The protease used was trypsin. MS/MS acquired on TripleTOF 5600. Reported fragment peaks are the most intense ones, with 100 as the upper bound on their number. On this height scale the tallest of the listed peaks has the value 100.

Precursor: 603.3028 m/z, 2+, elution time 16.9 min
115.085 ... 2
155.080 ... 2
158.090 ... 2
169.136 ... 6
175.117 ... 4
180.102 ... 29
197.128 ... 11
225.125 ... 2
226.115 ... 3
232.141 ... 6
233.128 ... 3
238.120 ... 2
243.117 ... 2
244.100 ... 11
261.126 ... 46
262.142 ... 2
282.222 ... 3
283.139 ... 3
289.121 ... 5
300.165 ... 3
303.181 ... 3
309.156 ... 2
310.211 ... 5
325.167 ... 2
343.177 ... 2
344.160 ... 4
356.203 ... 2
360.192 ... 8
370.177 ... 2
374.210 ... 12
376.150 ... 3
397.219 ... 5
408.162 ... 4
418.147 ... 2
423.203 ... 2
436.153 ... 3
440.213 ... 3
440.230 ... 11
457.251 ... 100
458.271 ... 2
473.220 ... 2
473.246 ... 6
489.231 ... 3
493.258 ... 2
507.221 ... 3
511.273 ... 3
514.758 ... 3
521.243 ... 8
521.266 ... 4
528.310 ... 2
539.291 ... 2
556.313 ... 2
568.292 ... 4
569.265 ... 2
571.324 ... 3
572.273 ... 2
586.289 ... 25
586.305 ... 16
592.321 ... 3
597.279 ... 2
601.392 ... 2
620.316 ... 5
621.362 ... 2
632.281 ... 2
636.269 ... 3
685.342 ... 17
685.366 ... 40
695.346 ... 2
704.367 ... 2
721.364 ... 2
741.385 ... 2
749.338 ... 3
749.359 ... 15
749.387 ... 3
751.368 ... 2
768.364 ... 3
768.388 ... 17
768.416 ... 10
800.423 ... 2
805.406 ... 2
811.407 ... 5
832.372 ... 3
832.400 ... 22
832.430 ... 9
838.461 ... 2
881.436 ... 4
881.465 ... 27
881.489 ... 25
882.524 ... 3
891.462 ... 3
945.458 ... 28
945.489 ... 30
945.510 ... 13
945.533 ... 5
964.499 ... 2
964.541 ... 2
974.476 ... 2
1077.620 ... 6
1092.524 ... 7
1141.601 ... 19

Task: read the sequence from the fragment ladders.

With m/z 603.3028 and charge 2+, the precursor has a neutral mass of 1204.591 Da.

The y ladder begins at 19.018 (water plus a proton) and is read from the C-terminus:
y1 175.117: +156.099 = R
y2 232.141: +57.024 = G
y3 303.181: +71.040 = A
y4 360.192: +57.011 = G
y5 457.251: +97.059 = P
y6 586.289: +129.038 = E
y7 685.366: +99.077 = V
y8 832.400: +147.034 = M(+15.99)
y9 945.489: +113.089 = L/I
y10 1092.524: +147.035 = M(+15.99)
The last y ion falls 113.07 short of MH+, which corresponds to L/I

b ladder from the N-terminus, baseline proton = 1.007:
b2 261.126: +260.119 = tentatively L/I + M(+15.99), or P + Y, order unknown
b3 374.210: +113.084 = L/I
b4 521.243: +147.033 = M(+15.99)
b5 620.316: +99.073 = V
b6 749.359: +129.043 = E
b? 974.476: +225.117 = tentatively P + Q, order unknown
Subtract the last b ion from the whole peptide (MH+, less water): 213.11 = tentatively G + R, or N + V, order unknown

This spectrum was matched to LM(ox)LM(ox)VEPGAGR, which has a computed mass of 1204.594 Da. These steps cannot tell L from I.

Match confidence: 99%
Peak annotations:
* 175.117 = y1
* 232.141 = y2
* 303.181 = y3
* 360.192 = y4
* 457.251 = y5
* 586.289 = y6
* 685.366 = y7
* 832.400 = y8
* 945.489 = y9
* 473.246 = y9^2
* 1092.524 = y10
* 261.126 = b2
* 374.210 = b3
* 521.243 = b4
* 620.316 = b5
* 749.359 = b6
* 974.476 = b9
* 158.090 = y1-NH3
* 343.177 = y4-NH3
* 440.230 = y5-NH3
* 568.292 = y6-H2O
* 569.265 = y6-NH3
* 881.489 = y9-CH4SO
* 197.128 = b2-CH4SO
* 243.117 = b2-H2O
* 310.211 = b3-CH4SO
* 356.203 = b3-H2O
* 556.313 = b5-CH4SO
* 233.128 = a2
* 592.321 = a5
* 721.364 = a6
* 283.139 = PGAG internal
* 408.162 = M(ox)LM(ox) internal